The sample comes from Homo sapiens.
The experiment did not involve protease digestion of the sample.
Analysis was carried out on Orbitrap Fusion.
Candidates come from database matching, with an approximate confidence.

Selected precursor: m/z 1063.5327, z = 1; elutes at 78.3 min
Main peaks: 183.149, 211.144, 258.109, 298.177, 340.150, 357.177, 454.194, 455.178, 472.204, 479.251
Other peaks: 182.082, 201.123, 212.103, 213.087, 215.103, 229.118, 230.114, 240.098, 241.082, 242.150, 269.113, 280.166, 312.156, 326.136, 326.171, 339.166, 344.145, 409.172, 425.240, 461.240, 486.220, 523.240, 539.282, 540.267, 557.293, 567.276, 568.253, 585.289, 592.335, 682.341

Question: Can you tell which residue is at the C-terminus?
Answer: Tyrosine, symbol Y.

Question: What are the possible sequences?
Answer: QEVDLPISY 99%

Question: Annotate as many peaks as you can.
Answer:
454.194 b4-H2O
183.149 int. LP-CO
211.144 int. LP
455.178 b4-NH3
258.109 b2
479.251 y4
472.204 b4
298.177 int. PIS
357.177 b3
269.113 y2
215.103 int. VD
567.276 b5-H2O
326.171 int. DLP
201.123 int. IS
230.114 a2
585.289 b5
425.240 int. VDLP
344.145 int. EVD
557.293 a5
326.136 int. EVD-H2O
229.118 int. EV
682.341 b6
461.240 y4-H2O
592.335 y5
182.082 y1
280.166 int. PIS-H2O

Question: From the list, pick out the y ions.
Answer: y1, y2, y4 and y5.

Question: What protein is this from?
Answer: Microtubule-associated protein 1B (MAP1B, P46821), residues 457 to 465.

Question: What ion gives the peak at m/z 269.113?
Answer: The peak at m/z 269.113 belongs to y2, i.e. the last 2 residues (SY), charge 1+.